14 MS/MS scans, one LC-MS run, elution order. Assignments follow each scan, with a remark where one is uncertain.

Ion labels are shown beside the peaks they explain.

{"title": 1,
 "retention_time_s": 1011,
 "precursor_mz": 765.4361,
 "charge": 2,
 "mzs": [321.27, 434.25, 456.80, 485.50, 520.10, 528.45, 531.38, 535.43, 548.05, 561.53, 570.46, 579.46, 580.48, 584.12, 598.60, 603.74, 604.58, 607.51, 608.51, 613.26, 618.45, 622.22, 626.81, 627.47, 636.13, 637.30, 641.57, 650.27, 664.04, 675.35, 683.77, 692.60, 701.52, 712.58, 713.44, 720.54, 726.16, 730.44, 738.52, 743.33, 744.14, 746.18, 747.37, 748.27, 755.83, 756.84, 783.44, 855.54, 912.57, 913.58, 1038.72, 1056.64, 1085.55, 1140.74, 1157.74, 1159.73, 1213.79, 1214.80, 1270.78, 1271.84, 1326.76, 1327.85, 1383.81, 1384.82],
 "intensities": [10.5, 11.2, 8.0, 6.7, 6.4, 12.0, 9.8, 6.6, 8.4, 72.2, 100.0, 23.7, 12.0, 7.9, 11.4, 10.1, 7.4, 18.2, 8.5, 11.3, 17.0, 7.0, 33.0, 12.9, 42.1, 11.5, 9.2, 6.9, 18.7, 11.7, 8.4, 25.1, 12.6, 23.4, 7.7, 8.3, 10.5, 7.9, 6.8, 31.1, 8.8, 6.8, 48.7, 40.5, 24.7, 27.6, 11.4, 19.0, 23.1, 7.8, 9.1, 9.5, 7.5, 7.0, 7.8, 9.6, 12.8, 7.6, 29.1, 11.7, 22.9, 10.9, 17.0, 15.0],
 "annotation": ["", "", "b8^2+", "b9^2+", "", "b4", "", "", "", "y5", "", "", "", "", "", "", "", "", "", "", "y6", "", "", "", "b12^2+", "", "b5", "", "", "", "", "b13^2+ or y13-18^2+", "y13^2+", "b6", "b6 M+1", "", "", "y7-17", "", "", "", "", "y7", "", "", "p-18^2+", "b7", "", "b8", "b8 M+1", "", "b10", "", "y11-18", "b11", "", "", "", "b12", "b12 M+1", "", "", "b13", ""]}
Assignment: KAD(+57.02)RIAAEGSTLIK
How sure: uncertain
Other possibilities: K(+57.02)ADRIAAEGSTLIK - outside chance
Too few site-determining ions to place the modification firmly.

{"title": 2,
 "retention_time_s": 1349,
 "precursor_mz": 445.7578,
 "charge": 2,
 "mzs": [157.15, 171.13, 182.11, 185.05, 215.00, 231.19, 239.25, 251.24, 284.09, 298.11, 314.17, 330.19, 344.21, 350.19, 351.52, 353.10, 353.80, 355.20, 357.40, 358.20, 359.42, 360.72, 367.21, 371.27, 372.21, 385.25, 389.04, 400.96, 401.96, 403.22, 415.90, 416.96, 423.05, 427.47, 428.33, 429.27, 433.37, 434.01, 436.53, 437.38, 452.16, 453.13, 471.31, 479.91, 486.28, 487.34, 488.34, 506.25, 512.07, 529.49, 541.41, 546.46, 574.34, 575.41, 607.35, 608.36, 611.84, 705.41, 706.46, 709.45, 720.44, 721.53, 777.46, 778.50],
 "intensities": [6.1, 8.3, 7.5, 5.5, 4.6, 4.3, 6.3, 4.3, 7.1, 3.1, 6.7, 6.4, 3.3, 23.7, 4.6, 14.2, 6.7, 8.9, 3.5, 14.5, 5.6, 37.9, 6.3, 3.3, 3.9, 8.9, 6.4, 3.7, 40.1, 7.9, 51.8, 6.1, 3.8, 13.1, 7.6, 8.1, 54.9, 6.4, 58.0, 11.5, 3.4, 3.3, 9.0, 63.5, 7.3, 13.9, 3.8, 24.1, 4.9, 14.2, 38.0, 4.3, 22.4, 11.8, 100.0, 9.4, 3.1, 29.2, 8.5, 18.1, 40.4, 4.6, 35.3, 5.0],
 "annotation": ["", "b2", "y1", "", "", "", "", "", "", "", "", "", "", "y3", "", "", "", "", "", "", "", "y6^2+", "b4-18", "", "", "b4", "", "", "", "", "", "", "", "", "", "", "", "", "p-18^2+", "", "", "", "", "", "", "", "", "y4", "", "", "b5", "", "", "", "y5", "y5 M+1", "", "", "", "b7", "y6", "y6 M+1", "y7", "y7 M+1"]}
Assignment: LGITRPAY
How sure: secure
Modified residues: none
Formula: C41H67N11O11
Monoisotopic mass: 889.5022 Da
Share of listed intensity explained: 44%
Bonds covered: 6 of 7
Taxon: Bacillus subtilis
Peptide ends: one end was not made by the enzyme

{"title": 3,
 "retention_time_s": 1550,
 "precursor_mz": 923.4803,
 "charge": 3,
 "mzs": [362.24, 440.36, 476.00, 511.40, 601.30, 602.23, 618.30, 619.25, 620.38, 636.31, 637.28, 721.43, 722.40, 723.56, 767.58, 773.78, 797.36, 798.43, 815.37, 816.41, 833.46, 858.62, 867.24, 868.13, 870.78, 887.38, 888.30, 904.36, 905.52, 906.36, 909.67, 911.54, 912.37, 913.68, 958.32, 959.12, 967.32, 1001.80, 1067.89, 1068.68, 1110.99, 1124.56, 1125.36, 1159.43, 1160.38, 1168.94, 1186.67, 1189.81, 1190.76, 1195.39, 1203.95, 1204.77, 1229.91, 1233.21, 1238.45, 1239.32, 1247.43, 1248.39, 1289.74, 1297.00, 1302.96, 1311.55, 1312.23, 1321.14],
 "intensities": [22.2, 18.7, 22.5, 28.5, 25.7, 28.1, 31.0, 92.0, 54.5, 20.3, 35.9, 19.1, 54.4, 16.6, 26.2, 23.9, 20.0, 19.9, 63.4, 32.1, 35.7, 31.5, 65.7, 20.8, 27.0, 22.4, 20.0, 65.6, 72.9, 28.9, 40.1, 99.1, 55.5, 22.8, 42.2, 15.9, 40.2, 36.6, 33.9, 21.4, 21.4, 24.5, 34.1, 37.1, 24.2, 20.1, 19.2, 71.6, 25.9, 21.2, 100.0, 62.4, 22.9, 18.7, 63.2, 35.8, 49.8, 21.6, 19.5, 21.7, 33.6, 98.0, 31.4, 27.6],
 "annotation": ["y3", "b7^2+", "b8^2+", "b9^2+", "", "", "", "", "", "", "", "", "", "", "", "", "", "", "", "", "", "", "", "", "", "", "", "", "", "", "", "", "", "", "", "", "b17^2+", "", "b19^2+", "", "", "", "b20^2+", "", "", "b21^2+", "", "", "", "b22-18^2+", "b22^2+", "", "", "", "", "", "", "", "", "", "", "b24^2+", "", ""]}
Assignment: MRINHNIAALNTLN(+0.98)RLSSNNSASQK
How sure: outside chance
Other possibilities: MRINHN(+0.98)IAALNTLNRLSSNNSASQK - outside chance; MRINHNIAALNTLNRLSSNN(+0.98)SASQK - outside chance; MRINHNIAALNTLNRLSSN(+0.98)NSASQK - outside chance
Too few site-determining ions to place the modification firmly.

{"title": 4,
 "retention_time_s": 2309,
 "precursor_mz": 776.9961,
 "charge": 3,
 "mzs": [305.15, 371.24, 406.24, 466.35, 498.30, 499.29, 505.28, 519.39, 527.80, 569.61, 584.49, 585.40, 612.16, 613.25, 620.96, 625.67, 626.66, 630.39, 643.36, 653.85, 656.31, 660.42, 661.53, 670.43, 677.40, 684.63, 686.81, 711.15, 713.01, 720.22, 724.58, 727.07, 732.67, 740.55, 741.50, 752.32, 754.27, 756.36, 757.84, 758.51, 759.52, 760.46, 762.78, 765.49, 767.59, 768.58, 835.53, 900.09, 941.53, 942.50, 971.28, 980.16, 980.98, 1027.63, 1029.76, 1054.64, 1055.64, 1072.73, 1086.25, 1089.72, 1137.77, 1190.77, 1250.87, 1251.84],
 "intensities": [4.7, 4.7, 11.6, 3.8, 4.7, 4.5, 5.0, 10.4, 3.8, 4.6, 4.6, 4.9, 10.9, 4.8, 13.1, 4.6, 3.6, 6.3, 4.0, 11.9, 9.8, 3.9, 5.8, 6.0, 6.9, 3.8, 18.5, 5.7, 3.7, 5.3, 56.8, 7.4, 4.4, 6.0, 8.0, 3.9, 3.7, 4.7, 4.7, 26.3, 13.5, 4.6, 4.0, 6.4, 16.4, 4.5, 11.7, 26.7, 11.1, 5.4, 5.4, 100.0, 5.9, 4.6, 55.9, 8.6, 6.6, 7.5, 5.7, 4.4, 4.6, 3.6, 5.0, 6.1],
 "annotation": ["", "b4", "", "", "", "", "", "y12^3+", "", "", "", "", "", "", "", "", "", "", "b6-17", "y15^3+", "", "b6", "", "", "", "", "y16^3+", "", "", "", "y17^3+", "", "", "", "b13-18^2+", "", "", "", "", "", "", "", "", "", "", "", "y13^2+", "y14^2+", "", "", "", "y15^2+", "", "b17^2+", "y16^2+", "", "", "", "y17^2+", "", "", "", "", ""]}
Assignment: GTIVC(+57.02)Q(+0.98)DC(+57.02)NEAIHYFEDEK
How sure: uncertain
Other possibilities: GTIVC(+57.02)QDC(+57.02)N(+0.98)EAIHYFEDEK - outside chance
Too few site-determining ions to place the modification firmly.

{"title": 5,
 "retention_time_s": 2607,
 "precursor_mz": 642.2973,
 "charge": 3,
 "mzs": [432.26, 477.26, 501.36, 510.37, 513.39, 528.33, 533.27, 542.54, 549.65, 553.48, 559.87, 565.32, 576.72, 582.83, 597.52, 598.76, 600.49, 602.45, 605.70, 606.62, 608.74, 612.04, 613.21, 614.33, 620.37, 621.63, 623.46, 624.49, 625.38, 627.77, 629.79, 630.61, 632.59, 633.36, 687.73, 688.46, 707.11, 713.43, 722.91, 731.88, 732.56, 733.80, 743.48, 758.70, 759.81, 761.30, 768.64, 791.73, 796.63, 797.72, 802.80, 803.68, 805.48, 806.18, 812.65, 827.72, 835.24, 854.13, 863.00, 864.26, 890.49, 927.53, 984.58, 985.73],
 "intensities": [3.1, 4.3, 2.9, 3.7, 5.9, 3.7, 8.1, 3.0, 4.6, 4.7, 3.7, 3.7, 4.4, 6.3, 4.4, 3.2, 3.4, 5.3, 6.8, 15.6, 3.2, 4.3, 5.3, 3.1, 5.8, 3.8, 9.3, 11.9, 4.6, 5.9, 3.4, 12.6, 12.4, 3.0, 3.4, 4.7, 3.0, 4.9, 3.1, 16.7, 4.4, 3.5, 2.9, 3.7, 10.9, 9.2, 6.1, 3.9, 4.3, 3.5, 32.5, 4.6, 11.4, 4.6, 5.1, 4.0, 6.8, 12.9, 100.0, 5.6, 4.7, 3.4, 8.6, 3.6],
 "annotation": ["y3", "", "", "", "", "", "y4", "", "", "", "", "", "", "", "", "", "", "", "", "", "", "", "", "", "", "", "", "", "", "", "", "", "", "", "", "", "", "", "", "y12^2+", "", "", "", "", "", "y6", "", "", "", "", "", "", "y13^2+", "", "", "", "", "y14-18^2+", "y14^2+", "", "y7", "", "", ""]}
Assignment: AEDFSDEKIEDLTYLH
How sure: secure
Modified residues: none
Formula: C85H125N19O32
Monoisotopic mass: 1923.8738 Da
Share of listed intensity explained: 34%
Bonds covered: 7 of 15
Taxon: Bacillus subtilis
Peptide ends: one end was not made by the enzyme

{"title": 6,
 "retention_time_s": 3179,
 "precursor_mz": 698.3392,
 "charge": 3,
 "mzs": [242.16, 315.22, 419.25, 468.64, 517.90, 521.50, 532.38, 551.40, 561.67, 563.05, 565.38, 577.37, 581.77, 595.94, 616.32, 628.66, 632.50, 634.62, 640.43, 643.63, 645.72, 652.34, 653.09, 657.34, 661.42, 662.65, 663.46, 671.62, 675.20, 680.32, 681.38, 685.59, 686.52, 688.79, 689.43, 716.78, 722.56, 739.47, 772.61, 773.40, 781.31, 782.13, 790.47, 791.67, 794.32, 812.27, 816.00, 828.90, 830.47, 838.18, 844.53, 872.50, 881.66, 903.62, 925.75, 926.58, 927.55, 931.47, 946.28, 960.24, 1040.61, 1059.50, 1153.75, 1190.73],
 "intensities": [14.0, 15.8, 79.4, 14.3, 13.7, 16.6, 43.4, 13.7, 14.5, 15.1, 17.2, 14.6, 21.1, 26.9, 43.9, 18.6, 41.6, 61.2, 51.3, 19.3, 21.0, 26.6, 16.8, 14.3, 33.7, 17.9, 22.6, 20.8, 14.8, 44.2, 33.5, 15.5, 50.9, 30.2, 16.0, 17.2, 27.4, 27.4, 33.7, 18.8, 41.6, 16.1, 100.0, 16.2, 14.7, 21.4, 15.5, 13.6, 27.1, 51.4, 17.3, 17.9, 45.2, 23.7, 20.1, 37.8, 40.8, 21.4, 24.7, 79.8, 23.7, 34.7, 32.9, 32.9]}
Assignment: unassigned

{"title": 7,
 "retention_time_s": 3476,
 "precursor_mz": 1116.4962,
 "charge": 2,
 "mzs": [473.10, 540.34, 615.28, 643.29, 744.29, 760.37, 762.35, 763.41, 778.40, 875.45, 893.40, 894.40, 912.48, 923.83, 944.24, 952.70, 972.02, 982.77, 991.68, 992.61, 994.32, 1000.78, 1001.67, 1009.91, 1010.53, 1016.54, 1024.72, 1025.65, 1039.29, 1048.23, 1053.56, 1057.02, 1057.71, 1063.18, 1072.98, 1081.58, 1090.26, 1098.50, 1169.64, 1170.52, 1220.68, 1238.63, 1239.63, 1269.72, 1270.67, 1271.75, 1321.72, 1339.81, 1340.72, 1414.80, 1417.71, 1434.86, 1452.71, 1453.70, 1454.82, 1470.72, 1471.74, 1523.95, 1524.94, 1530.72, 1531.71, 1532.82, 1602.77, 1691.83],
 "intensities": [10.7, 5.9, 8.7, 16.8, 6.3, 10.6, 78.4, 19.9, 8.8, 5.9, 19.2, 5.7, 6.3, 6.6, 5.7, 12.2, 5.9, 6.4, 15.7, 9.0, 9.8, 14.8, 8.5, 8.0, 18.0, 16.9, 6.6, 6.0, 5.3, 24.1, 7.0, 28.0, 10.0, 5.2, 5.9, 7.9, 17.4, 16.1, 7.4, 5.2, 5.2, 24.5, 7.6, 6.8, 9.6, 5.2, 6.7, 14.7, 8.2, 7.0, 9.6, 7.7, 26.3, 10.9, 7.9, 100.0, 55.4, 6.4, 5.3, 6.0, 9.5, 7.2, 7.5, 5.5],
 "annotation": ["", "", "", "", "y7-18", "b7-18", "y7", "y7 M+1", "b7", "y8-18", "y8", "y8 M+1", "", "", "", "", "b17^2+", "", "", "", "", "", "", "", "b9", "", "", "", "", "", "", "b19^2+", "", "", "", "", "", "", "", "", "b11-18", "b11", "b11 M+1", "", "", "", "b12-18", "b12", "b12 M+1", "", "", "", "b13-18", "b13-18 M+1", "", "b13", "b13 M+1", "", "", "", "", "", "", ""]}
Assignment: EHSPDLVTMDITMPEMDGIT
How sure: probable
Modified residues: none
Formula: C93H150N22O35S3
Monoisotopic mass: 2230.9796 Da
Share of listed intensity explained: 55%
Bonds covered: 7 of 19
Taxon: Bacillus subtilis
Peptide ends: one end was not made by the enzyme

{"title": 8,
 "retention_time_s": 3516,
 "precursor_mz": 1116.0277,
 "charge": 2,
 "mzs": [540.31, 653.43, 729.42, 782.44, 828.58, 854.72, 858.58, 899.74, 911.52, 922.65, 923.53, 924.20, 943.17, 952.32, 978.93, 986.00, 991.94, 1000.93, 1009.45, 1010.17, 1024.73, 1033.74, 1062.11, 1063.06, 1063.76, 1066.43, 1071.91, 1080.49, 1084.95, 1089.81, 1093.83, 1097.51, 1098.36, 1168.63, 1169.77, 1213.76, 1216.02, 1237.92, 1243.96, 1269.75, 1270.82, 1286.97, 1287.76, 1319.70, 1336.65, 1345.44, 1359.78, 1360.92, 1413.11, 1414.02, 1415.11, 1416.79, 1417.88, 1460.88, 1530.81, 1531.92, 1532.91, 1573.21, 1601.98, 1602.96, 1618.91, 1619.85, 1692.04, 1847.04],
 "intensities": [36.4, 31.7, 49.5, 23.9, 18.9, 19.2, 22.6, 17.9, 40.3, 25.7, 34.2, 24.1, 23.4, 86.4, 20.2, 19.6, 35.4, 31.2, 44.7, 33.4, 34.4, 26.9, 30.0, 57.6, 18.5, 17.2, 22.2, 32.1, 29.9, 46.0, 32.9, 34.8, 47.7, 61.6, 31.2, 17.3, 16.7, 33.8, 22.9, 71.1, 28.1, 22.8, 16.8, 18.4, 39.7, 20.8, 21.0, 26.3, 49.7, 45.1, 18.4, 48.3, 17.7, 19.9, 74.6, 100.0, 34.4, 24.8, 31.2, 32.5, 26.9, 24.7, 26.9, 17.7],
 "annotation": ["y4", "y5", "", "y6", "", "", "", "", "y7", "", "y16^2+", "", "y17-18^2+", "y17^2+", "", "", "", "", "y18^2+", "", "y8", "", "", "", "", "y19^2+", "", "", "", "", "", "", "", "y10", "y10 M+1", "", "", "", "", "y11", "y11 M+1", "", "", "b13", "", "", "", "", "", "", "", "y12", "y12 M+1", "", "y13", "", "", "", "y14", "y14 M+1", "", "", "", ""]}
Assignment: VIDGPFANFTGSIEEIDYDK selected as M+1
How sure: probable
Modified residues: none
Formula: C101H148N22O35
Monoisotopic mass: 2229.0477 Da
Share of listed intensity explained: 37%
Bonds covered: 14 of 19
Taxon: Bacillus subtilis

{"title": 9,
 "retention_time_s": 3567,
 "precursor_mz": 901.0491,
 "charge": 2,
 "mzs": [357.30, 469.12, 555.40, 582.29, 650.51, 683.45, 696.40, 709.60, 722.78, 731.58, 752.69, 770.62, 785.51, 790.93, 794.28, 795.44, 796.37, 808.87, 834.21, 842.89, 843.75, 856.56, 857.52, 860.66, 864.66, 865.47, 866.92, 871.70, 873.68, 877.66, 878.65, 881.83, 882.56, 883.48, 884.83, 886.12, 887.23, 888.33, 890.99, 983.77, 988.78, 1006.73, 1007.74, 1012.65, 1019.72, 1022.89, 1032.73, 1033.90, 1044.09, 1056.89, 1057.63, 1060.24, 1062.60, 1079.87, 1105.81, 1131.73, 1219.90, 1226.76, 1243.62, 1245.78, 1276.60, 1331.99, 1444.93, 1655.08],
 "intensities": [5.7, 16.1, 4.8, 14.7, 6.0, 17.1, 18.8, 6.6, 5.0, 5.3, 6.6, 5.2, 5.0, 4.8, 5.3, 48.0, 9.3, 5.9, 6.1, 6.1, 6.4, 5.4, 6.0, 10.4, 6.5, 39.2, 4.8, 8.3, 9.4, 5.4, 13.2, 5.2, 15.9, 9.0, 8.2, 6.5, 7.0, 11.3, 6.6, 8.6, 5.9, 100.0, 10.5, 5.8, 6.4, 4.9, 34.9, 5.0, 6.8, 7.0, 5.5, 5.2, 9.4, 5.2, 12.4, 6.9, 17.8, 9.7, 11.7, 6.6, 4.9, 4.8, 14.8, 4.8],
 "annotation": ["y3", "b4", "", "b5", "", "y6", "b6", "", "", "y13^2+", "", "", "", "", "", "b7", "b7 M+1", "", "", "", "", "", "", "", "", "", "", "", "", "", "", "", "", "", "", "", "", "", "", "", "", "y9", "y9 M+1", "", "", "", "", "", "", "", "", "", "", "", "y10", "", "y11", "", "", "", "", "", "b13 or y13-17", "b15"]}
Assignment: (+26.02)-LAEELNVPLLGRIPLK
How sure: probable
Modified residues: an acetaldehyde adduct on the N-terminus
Monoisotopic mass: 1800.0873 Da
Share of listed intensity explained: 42%
Bonds covered: 8 of 15
Taxon: Bacillus subtilis

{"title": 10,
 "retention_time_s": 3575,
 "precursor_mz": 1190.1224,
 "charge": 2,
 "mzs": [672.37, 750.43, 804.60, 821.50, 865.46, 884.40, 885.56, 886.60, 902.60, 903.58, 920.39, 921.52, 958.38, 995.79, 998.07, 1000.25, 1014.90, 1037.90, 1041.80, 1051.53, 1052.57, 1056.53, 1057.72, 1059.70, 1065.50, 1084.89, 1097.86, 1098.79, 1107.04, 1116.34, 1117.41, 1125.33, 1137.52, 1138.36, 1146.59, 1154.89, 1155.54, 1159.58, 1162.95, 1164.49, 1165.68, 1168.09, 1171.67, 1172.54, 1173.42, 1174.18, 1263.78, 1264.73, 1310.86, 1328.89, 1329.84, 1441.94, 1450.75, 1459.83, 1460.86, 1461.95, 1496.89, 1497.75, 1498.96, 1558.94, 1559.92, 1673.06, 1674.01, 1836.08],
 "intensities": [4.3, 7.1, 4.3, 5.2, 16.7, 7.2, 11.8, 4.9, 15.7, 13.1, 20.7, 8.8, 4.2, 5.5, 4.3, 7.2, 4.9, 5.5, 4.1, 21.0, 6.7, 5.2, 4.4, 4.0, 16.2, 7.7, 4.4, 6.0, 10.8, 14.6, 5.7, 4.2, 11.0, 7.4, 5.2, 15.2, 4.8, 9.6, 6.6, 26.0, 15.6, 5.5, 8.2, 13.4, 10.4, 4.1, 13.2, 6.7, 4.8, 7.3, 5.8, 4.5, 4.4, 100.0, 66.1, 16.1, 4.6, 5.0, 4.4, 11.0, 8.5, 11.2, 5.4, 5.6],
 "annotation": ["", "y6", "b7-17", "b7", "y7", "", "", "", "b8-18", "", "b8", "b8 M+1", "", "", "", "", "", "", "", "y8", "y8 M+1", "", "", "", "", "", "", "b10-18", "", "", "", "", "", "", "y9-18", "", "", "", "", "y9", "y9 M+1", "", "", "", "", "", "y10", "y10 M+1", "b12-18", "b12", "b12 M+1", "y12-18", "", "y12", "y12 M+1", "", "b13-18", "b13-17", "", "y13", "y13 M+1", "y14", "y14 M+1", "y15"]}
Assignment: VLETTYNVPVVLWDERLTTM
How sure: secure
Modified residues: none
Formula: C108H171N25O33S
Monoisotopic mass: 2378.2192 Da
Share of listed intensity explained: 60%
Bonds covered: 9 of 19
Taxon: Bacillus subtilis
Peptide ends: one end was not made by the enzyme

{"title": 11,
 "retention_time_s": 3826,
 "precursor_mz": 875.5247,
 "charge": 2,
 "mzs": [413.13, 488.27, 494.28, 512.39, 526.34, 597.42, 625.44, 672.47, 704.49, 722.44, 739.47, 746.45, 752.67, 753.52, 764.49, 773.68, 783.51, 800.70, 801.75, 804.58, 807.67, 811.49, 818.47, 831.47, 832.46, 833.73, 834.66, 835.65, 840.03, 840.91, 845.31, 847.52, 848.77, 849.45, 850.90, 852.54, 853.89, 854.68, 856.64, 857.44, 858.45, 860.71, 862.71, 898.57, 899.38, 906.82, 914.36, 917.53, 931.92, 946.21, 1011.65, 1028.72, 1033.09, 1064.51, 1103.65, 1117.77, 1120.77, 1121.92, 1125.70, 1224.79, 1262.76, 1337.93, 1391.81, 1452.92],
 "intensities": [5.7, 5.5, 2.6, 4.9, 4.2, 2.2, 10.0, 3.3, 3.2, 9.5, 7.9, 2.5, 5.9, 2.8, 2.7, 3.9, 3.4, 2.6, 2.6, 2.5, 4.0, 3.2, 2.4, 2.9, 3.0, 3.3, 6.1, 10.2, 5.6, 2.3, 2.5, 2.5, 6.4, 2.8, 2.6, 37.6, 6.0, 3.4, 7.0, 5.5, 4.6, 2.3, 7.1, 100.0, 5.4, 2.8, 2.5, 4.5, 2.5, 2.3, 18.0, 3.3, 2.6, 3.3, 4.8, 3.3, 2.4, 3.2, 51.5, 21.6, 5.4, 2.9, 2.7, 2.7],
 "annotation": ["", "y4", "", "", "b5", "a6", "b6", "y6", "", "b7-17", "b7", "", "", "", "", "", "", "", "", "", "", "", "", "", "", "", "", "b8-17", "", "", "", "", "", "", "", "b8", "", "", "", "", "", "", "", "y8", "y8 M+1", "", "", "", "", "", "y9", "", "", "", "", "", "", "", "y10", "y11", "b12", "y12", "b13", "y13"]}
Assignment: LALDLVNIPEAIELVK
How sure: secure
Modified residues: none
Formula: C81H140N18O24
Monoisotopic mass: 1749.0288 Da
Share of listed intensity explained: 64%
Bonds covered: 9 of 15
Taxon: Bacillus subtilis
Peptide ends: one end was not made by the enzyme

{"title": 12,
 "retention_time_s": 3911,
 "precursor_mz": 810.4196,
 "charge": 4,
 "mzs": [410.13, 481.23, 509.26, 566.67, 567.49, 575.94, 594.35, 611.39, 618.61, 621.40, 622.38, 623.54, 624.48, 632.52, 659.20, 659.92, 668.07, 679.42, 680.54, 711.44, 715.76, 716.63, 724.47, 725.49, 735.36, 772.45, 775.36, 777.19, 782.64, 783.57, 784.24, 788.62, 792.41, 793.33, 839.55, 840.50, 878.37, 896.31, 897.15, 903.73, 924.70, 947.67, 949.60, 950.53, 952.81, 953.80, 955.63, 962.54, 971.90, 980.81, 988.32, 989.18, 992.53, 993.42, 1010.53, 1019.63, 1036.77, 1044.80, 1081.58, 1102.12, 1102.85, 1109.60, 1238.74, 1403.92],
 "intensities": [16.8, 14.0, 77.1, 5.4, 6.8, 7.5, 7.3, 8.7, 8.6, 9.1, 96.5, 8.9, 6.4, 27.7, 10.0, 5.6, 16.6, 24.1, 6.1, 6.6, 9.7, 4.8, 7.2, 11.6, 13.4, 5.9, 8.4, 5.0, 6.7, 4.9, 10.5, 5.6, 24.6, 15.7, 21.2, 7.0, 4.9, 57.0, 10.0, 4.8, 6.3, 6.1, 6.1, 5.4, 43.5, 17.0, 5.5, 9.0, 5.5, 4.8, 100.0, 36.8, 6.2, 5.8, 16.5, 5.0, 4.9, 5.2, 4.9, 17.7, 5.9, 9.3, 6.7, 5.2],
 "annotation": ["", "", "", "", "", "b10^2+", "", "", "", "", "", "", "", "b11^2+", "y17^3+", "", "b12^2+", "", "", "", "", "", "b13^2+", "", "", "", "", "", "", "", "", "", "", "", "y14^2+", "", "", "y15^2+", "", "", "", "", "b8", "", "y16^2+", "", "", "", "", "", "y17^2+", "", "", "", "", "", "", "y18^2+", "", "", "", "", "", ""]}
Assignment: NNEHLDILSNIAIIC(+57.02)SEEENIERLISAK selected as M+1
How sure: favoured
Other possibilities: NNEHLDILSNIAIIC(+57.02)SEEEN(+0.98)IERLISAK - outside chance
A deamidated peptide is hard to tell from a heavier isotope of the unmodified one.
Taxon: Bacillus subtilis

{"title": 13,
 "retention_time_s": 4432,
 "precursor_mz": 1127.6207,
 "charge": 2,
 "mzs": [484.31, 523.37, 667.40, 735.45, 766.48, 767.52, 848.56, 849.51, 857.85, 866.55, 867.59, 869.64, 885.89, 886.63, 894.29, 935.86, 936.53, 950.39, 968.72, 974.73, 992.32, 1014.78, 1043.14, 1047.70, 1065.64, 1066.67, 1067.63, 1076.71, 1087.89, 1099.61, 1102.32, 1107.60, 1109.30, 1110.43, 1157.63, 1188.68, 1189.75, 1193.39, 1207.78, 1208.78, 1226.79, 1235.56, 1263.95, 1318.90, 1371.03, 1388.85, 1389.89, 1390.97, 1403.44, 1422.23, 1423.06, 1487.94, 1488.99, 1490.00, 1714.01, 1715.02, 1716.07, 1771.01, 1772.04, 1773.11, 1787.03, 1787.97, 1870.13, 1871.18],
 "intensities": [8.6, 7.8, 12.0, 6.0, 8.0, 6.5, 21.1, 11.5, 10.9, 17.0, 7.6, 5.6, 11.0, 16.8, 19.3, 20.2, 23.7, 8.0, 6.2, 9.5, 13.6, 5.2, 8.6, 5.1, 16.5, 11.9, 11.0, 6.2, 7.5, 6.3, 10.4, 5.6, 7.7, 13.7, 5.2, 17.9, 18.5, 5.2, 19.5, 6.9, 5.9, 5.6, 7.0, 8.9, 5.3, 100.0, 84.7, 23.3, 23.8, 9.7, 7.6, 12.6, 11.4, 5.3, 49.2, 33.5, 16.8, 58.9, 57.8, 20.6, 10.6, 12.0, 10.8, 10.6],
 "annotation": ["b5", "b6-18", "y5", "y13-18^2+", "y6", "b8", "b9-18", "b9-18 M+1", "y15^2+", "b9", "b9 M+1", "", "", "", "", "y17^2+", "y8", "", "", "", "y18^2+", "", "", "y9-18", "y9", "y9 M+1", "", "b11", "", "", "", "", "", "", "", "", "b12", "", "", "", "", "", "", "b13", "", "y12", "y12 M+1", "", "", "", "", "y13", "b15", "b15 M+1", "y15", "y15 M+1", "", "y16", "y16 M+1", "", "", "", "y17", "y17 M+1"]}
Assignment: GLTIVGPEVPLIEGLVDEFEK
How sure: probable
Modified residues: none
Formula: C104H168N22O33
Monoisotopic mass: 2253.2144 Da
Share of listed intensity explained: 66%
Bonds covered: 11 of 20
Taxon: Bacillus subtilis
Peptide ends: one end was not made by the enzyme

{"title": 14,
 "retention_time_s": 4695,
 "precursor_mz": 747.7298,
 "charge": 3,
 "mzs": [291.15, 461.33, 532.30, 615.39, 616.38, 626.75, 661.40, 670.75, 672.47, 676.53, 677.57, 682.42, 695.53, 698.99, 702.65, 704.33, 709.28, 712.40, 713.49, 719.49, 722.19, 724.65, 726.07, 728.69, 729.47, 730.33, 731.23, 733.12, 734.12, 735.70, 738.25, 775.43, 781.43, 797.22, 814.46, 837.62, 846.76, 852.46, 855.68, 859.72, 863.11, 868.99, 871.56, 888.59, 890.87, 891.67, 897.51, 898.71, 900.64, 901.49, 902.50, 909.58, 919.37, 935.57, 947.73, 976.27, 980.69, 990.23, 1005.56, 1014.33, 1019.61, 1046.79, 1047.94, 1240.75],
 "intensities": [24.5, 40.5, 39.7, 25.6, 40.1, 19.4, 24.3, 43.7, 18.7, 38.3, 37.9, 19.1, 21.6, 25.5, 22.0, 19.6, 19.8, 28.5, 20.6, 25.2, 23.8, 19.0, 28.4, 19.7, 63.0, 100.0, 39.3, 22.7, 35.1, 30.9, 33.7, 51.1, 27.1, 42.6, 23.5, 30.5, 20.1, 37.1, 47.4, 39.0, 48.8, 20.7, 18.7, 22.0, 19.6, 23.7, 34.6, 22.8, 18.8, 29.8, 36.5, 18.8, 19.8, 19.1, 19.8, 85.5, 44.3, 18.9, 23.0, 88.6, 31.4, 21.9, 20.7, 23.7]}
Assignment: not identified

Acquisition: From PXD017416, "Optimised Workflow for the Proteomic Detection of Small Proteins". The origin of the sample is Bacillus subtilis subsp. subtilis str. 168. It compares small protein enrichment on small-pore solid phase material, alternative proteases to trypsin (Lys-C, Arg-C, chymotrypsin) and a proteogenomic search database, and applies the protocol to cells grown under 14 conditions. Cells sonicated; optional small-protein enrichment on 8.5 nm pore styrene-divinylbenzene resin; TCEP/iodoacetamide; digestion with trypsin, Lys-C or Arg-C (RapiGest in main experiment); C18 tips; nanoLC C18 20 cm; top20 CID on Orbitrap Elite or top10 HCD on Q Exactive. Sample conditions: strain: 168 trp+; material: cells (intracellular proteins); extract: Lys-C digest; method: LTQ Orbitrap Elite, CID. Digested with trypsin. MS2 fragmentation method: CID. MS2 resolution: low (0.5 m/z tolerance).